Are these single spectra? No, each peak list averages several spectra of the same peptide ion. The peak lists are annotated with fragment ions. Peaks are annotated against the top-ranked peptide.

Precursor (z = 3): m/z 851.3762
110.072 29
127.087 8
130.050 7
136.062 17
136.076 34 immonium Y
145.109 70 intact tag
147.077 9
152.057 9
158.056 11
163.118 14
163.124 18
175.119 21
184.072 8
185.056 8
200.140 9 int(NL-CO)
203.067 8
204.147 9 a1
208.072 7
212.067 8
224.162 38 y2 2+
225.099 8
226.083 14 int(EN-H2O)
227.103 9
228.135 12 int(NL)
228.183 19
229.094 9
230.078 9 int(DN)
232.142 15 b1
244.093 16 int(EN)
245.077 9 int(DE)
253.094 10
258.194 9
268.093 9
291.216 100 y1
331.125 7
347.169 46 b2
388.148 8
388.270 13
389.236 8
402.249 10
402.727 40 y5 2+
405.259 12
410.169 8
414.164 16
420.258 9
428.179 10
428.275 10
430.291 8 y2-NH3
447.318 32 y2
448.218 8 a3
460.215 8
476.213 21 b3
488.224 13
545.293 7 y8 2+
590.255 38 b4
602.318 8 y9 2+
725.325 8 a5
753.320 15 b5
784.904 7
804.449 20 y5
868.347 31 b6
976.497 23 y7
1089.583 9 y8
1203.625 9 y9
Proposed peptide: [iTRAQ4plex]-SDENYDS[Phospho]SNLNLGDNQDRK[iTRAQ4plex]
Confidence: 55%
Other contenders: [iTRAQ4plex]-SDENYDSS[Phospho]NLNLGDNQDRK[iTRAQ4plex] [40%]
Too few site-determining ions to place the modification firmly.

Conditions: Sampled organism(s): Plasmodium falciparum. Which fragmentation method? HCD.